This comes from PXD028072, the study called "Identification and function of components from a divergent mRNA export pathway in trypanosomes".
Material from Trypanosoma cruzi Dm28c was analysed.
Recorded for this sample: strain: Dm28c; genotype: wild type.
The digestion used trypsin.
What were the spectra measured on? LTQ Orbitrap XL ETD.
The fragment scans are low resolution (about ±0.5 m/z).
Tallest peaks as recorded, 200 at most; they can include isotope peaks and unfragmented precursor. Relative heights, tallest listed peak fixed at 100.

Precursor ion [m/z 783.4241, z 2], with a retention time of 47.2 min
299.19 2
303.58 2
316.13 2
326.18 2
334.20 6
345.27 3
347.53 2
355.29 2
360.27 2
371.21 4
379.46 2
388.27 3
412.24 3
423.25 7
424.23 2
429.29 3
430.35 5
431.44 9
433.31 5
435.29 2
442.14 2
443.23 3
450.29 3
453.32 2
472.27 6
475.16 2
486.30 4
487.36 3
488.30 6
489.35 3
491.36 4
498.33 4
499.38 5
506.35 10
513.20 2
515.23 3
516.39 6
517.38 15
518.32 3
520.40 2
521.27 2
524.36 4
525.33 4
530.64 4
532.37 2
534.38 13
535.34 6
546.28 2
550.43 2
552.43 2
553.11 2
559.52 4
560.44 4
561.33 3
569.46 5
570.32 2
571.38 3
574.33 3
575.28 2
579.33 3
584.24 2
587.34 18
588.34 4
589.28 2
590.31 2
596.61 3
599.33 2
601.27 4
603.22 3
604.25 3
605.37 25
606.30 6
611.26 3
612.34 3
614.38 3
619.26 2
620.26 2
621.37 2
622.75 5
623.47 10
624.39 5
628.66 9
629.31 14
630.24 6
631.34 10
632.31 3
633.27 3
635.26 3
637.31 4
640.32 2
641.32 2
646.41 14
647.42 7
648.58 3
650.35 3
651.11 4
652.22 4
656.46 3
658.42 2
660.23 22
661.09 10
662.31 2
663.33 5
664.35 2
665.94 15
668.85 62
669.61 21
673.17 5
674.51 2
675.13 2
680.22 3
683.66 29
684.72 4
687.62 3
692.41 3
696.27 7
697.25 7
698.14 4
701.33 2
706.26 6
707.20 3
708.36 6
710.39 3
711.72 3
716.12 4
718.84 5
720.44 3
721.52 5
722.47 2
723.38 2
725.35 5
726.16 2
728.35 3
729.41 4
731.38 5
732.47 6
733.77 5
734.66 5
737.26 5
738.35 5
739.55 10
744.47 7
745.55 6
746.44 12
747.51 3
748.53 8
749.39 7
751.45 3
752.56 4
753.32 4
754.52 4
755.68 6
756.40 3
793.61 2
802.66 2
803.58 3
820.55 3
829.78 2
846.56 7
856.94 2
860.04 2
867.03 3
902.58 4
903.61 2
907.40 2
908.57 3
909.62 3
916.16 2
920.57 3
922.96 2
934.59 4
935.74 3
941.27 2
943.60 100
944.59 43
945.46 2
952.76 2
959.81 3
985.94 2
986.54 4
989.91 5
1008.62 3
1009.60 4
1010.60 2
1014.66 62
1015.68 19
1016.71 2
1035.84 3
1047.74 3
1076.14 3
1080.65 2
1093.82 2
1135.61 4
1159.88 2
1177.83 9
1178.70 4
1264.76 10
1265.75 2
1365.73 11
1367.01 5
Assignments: y4 = 488.30, b5-H2O = 534.38, b5-H2O iso1 = 535.34, b5 = 552.43, b6-H2O = 605.37, b6-H2O iso1 = 606.30, b6 = 623.47, b6 iso1 = 624.39, y6-NH3 = 629.31, y6-NH3 iso1 = 630.24, y6 = 646.41, y6 iso1 = 647.42, y13²⁺ = 683.66, b7 = 720.44, y8 = 846.56, b9 = 920.57, y9 = 943.60, y9 iso1 = 944.59, y10 = 1014.66, y10 iso1 = 1015.68, y11 or b12 = 1177.83, y12 = 1264.76, y12 iso1 = 1265.75, y13 = 1365.73
Potential peptides:
1) TVTSYAPTVSAVELK (99%)
PTMs: none
Formula: C70H116N16O24
Monoisotopic mass: 1564.8348 Da
Error: -0.8 ppm
Intensity explained: 35%
Bond coverage: 7 of 14
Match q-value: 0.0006
Protein: DUF7759 domain-containing protein (TCDM_02518, V5BVR1)
Position in protein: 95-109
Precursor neutral mass: 1564.834 Da
Stretches of unproven order: T1-V2, S4-Y5, T8-V9, S10-A11, V12-K15